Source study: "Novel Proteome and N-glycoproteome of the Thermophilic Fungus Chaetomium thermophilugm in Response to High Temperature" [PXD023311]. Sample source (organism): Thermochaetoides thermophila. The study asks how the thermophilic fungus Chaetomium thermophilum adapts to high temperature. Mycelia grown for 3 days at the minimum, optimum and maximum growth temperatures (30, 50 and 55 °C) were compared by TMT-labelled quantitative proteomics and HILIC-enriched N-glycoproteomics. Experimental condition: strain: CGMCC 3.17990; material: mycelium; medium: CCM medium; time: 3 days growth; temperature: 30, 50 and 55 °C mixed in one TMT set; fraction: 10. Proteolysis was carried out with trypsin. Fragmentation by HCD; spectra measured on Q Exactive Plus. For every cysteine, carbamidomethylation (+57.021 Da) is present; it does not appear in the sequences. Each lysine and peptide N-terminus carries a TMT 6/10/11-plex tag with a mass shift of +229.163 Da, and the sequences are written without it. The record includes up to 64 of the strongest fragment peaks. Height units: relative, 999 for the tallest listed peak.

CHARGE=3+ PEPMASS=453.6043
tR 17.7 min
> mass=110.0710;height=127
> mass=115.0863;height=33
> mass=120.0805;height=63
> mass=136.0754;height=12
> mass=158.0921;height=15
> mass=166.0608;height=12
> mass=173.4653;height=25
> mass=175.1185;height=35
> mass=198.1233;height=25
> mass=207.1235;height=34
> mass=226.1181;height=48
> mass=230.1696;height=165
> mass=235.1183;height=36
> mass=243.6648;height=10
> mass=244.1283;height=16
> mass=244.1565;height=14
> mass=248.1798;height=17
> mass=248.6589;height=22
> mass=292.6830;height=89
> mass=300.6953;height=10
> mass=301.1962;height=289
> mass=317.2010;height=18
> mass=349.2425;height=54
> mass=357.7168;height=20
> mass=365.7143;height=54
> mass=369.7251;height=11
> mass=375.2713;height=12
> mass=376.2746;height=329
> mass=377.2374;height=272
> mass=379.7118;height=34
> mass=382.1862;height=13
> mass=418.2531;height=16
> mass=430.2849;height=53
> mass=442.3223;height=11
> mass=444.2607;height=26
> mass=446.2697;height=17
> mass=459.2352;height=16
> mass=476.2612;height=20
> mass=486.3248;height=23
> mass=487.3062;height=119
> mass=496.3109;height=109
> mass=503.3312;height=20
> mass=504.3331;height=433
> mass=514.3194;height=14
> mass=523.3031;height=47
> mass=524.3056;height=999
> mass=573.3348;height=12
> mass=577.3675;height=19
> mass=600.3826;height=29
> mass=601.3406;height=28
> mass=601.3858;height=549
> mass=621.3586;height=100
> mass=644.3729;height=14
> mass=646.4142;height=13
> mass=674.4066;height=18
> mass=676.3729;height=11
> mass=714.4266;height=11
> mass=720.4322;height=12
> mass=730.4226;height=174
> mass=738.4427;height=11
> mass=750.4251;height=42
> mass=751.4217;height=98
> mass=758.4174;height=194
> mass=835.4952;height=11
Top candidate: FFPHPQK
Est. probability: 99%
PTMs: only the fixed ones
Elemental formula: C61[13C]8H101N13[15N]2O13
Matched intensity: 84%
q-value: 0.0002
Protein's organism: Chaetomium thermophilum
Observed mass: 1357.791 Da
Peak annotations:
ion	m/z
H immonium	110.0710
F immonium	120.0805
PQ-CO internal	198.1233
PH-CO internal	207.1235
PQ internal	226.1181
tag ion	230.1696
PH internal	235.1183
y2-NH3++	244.1565
y3-NH3++	292.6830
y3++	301.1962
a1	349.2425
y4++	369.7251
y1	376.2746
b1	377.2374
b4++	379.7118
FPH internal	382.1862
y5++	418.2531
y2-H2O	486.3248
y2-NH3	487.3062
a2	496.3109
y2	504.3331
b2	524.3056
y3	601.3858
b3	621.3586
y4-H2O	720.4322
a4	730.4226
y4	738.4427
b4	758.4174
y5	835.4952